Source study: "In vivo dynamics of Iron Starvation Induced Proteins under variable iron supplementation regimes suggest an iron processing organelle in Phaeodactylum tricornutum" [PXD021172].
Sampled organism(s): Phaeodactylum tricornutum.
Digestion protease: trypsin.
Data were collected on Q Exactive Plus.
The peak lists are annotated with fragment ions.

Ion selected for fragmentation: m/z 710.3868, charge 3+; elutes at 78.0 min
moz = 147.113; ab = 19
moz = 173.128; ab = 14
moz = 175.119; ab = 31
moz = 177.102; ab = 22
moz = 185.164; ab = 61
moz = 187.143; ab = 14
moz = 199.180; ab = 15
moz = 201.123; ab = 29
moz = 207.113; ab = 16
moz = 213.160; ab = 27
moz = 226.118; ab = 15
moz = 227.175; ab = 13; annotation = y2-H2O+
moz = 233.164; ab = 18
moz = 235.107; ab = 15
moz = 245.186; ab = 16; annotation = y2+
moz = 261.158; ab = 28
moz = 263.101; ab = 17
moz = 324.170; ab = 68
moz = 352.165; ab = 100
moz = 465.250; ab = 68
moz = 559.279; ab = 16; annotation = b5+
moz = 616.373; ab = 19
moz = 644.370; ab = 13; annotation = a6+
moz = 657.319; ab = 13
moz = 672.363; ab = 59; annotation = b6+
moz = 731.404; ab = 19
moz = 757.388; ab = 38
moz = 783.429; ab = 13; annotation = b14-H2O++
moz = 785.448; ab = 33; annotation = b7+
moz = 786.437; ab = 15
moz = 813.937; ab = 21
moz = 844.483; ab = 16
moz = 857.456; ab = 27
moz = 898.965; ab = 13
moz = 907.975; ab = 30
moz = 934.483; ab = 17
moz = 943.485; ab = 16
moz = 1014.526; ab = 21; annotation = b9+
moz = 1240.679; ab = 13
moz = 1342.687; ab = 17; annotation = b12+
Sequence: ERATTLINDTINKLEGDLL - good
Modified residues: none
Molecular formula: C91H157N25O33
Bond coverage: 6 of 18
Protein match: ATP synthase subunit b, chloroplastic (atpF, A0T0E9)
Protein positions: 161-179
Neutral mass: 2128.139 Da
Order not shown by the fragments: E1-T5, N8-D9, T10-N12, K13-D17